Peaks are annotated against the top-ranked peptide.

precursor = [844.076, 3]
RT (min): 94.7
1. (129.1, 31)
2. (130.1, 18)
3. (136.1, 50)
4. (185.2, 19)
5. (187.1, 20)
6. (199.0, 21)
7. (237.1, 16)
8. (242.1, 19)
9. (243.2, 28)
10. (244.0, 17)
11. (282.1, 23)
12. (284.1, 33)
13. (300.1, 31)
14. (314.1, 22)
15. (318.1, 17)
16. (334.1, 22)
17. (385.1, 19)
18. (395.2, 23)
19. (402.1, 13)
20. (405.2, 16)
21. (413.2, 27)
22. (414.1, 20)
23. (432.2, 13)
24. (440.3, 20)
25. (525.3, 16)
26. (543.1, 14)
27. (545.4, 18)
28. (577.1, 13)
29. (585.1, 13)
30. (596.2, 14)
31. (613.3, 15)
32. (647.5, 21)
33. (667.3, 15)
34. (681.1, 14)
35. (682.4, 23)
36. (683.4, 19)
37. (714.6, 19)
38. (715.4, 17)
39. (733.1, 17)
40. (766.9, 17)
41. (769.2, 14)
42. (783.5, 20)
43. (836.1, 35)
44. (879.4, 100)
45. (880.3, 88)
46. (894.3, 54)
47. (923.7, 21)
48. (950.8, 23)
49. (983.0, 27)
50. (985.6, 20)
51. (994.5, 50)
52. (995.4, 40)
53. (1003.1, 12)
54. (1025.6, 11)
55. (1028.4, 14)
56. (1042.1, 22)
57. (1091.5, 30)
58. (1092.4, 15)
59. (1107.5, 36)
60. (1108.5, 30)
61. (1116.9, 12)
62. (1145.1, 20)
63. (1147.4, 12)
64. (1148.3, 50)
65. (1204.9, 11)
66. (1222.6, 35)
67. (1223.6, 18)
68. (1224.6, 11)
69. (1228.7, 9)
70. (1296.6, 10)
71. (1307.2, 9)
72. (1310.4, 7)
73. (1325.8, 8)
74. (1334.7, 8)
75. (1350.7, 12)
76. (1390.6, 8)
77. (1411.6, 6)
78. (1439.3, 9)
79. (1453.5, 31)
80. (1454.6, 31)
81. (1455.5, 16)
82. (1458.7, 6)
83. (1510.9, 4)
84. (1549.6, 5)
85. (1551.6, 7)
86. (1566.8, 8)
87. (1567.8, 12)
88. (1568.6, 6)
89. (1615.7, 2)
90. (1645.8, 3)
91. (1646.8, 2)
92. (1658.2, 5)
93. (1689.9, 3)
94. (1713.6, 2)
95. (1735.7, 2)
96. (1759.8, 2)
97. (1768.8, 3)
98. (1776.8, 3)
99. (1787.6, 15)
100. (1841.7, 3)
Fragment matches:
m/z 284.1: y2 +HK
m/z 525.3: y4 +LQ
m/z 879.4: y7 +PEQ
m/z 440.3: y7^2+
m/z 994.5: y8 +D
m/z 1107.5: y9 +I
m/z 1222.6: y10 +D
m/z 1350.7: y11 +Q
m/z 1453.5: y12 +C
m/z 1566.8: y13 +I
m/z 894.3: y15^2+ +GY
m/z 950.8: y16^2+ +I
m/z 318.1: b3 +EST
m/z 769.2: b14^2+
m/z 129.1: y1-18
m/z 395.2: y3-17
m/z 1549.6: y13-17
m/z 1768.8: y15-18
m/z 199.0: b2-18
m/z 300.1: b3-18
m/z 413.2: b4-18
m/z 613.3: b6-18
m/z 136.1: Y immonium
m/z 995.4: y8 M+1
m/z 1108.5: y9 M+1
m/z 1223.6: y10 M+1
m/z 1454.6: y12 M+1
What it could be:
#1 ESTLEAIGYICQDIDPEQLQHK [99%]
Modifications: none
Theoretical neutral mass: 2529.2057 Da
Share of listed intensity explained: 41%
Backbone bonds with an ion: 12 of 21
Precursor neutral mass: 2529.206 Da
Residues whose order the peaks leave open: E1-T3, L4-A6, G8-Y9, P16-Q18, L19-Q20, H21-K22

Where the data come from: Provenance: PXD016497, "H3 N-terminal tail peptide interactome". The sample was obtained from Xenopus laevis. Recorded for this sample: material: egg extract; extract: biotinylated H3.3 N-terminal tail peptide pull-down, streptavidin beads. Protease: trypsin. Fragmentation was carried out by HCD, with Orbitrap Fusion as the instrument. Low-resolution MS/MS; allow 0.5 m/z on fragment masses.